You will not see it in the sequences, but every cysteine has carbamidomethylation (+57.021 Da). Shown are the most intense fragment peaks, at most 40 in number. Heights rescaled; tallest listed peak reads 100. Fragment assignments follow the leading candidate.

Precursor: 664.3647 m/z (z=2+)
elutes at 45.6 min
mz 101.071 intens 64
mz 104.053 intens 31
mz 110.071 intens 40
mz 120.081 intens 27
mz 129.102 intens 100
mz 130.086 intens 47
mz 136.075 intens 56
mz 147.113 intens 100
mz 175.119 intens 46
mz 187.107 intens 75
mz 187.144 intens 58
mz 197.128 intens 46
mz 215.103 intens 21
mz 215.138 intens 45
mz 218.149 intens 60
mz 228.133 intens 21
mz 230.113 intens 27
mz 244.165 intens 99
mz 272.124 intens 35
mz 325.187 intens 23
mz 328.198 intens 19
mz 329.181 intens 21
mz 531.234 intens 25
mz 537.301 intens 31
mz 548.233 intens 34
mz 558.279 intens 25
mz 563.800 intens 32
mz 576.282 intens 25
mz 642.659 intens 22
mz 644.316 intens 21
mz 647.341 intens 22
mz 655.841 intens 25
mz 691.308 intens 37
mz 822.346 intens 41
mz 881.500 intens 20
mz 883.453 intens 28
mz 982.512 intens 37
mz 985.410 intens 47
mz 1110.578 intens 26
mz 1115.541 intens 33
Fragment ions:
y1 +K 147.113
y2 +A 218.149
y9^2+ 537.301
b7 883.453
b8 +V 982.512
b9 +Q 1110.578
y1-H2O 129.102
y1-NH3 130.086
y3-H2O 328.198
y3-NH3 329.181
imm Q 101.071
Suggested sequence: [Delta:H(2)C(2)]-LDRLEETVQAK, more likely than not, 75%

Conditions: Sample origin: Mus musculus. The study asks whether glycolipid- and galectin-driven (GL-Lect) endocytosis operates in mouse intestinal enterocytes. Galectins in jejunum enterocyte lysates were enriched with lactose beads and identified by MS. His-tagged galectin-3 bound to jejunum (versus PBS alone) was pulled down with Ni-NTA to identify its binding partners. Experimental condition: strain: C57BL/6; material: jejunum enterocytes. Digestion was done with trypsin. Note that fragmentation was by HCD.